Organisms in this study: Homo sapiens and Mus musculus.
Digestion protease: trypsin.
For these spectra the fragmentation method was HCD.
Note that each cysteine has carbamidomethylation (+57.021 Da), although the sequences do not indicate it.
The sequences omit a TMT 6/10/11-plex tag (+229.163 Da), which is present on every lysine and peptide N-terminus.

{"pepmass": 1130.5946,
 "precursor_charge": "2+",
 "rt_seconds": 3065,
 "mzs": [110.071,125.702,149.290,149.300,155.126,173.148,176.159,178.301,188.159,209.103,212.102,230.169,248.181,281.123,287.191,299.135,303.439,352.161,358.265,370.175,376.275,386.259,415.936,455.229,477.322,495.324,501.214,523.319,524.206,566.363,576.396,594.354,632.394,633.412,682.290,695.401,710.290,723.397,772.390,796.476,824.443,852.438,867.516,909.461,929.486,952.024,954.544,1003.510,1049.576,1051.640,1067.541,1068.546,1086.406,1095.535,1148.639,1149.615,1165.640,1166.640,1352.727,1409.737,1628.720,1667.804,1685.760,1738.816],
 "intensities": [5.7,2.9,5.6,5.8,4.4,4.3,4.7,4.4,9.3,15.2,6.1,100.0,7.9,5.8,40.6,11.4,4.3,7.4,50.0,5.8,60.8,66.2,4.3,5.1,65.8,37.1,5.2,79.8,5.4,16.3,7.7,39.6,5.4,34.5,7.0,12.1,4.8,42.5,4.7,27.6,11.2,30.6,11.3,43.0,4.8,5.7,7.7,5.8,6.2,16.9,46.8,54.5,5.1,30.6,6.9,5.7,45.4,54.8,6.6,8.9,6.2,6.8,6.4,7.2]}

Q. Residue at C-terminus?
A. Lysine, K.

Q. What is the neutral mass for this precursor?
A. Mass (neutral) 2259.175 Da, computed as (m/z − 1.00728) × 2.

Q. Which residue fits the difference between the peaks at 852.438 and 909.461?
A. The two peaks differ by 57.023; this matches glycine (G), residue mass 57.021.

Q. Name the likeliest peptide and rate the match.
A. GVHAEEGWPNSAYGVTK
Confidence: 99%
Alternative assignments: none close

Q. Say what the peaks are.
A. 376.275 = y1 +K, 477.322 = y2 +T, 576.396 = y3 +V, 633.412 = y4 +G, 796.476 = y5 +Y, 867.516 = y6 +A, 954.544 = y7 +S, 1165.640 = y9 +PN, 287.191 = b1 +G, 386.259 = b2 +V, 523.319 = b3 +H, 594.354 = b4 +A, 723.397 = b5 +E, 852.438 = b6 +E, 909.461 = b7 +G, 1095.535 = b8 +W, 358.265 = a2, 495.324 = a3, 566.363 = a4, 695.401 = a5, 824.443 = a6, 1067.541 = a8, 209.103 = internal-HA, 212.102 = internal-PN, 281.123 = internal-PNS-18, 299.135 = internal-PNS, 110.071 = imm. H, 230.169 = tag ion, 1068.546 = a8 iso1, 1166.640 = y9 iso1

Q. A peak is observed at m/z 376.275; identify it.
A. The peak at m/z 376.275 comes from y1, that is, the last residue (K), charge 1+.

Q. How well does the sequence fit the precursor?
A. The m/z should be 1130.5918 in theory, so the error is +2.5 ppm.